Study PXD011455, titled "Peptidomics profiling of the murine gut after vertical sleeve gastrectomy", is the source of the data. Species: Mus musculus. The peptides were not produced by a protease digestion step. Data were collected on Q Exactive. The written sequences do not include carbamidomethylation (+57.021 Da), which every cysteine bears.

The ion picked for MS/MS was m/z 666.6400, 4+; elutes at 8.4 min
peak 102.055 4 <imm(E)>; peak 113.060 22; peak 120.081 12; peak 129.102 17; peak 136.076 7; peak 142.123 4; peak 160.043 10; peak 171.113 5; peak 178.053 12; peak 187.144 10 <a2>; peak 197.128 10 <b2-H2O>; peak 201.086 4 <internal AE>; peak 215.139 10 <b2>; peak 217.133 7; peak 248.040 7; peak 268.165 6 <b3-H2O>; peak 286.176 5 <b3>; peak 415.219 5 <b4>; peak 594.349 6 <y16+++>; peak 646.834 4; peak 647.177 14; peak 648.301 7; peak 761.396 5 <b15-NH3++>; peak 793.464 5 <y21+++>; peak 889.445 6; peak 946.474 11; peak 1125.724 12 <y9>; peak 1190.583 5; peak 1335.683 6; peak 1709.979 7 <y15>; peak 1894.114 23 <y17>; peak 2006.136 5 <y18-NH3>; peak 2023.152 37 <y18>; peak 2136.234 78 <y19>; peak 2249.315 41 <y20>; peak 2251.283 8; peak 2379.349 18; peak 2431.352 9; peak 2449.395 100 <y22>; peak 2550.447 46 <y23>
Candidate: LTAEILELAGNAARDNKKTRIIPR 0.90
Formula: C115H203N37O35; Theoretical neutral mass: 2662.5242 Da; Precursor error: +2.5 ppm; Share of listed intensity explained: 69%; Cleavages seen: 10 of 23; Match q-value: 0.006; Observed mass: 2662.531 Da; Stretches of unproven order: G10-D15, N16-R24